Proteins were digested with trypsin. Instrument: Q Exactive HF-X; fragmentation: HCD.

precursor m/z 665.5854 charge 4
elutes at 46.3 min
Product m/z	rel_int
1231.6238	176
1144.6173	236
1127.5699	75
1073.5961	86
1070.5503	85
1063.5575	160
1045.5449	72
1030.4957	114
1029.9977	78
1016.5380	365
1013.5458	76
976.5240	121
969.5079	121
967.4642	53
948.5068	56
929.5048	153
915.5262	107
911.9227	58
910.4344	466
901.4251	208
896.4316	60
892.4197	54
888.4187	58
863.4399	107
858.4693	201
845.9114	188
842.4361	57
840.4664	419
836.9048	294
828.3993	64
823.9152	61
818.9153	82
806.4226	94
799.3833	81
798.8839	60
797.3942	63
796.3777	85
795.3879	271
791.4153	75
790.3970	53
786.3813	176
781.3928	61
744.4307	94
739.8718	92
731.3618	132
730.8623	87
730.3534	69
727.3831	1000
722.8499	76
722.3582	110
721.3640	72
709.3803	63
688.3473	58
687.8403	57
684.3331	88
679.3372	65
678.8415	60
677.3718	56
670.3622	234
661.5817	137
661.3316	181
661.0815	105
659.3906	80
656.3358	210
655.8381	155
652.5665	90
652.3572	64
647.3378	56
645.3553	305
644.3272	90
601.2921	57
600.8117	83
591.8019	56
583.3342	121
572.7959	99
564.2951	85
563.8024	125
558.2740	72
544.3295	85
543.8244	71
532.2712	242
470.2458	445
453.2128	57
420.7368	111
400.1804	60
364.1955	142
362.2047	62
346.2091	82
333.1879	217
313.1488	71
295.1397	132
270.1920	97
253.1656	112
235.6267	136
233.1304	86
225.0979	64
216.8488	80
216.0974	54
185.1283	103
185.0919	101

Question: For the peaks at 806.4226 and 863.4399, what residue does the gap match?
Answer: That is a gap of 57.0173, so it matches glycine (G) (residue mass 57.0215).

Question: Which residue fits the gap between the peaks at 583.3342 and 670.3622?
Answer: Taking the difference yields 87.0280, in agreement with serine (S), residue mass 87.0320.

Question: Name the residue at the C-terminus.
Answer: R, that is, arginine.

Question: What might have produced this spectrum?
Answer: LRPYFEGLSHSSSQTEIGSIHSAR
Probability correct: 99%
Alternatives: none

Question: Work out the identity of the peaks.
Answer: y3 333.1879; y4 470.2458; y4^2 235.6267; y5 583.3342; y6 670.3622; y7 727.3831; y7^2 364.1955; y8 840.4664; y8^2 420.7368; y9 969.5079; y10 1070.5503; y14^2 730.3534; y15^2 798.8839; b2 270.1920; b5 677.3718; b6 806.4226; b7 863.4399; b8 976.5240; b9 1063.5575; b10^2 600.8117; b11^2 644.3272; b12^2 687.8403; b13^2 731.3618; b14^2 795.3879; b15^2 845.9114; b16^2 910.4344; y6-H2O 652.3572; y7-H2O 709.3803; b2-NH3 253.1656; b9-H2O 1045.5449; b10-H2O^2 591.8019; b12-H2O^2 678.8415; b13-H2O^2 722.3582; b13-NH3^2 722.8499; b14-H2O^2 786.3813; b15-H2O^2 836.9048; b16-H2O^2 901.4251; b19-H2O^2 1029.9977; b19-NH3^2 1030.4957; prec-H2O^4 661.0815; prec-NH3^4 661.3316; int(SQ) 216.0974; int(SH) 225.0979; int(RPYF) 564.2951; prec-NH3^4 iso1 661.5817; b12-H2O^2 iso1 679.3372; b12^2 iso1 688.3473; y15^2 iso1 799.3833
Probable second peptide in the scan: AIAGTGANVIVTGGK/2 at m/z 664.88, with b2 185.1283; y4 362.2047; b8 656.3358; y10 915.5262; y12 1073.5961